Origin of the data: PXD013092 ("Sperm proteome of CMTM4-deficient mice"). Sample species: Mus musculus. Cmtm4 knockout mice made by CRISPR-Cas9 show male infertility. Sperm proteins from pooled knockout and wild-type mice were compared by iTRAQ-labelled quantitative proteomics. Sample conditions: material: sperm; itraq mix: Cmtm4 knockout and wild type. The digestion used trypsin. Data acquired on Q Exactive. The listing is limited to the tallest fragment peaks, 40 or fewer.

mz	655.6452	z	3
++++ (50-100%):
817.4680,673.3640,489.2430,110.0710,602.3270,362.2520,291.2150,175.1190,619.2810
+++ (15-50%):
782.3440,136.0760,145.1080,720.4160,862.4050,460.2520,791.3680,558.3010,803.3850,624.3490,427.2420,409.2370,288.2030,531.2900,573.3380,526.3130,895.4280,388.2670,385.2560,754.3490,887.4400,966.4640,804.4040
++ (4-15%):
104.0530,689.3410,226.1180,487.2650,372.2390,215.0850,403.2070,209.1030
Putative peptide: [+144.1021]-GESSNYLAHAWVSEDR
Match confidence: 90%
Other contenders: -
Modified residues: an iTRAQ 4-plex tag on the N-terminus | Formula: C82[13C]3H125N24[15N]O29 | Mass error: -0.4 ppm | Matched intensity: 32% | Observed mass: 1963.914 Da | Residues the ladder does not order: G1-N5, W11-D15
Explained peaks:
ion	m/z
imm. H	110.0710
y1	175.1190
b5	619.2810
b6	782.3440
imm. Y	136.0760
whole tag	145.1080
y7	862.4050
y6	791.3680
b7	895.4280
a6	754.3490
b8	966.4640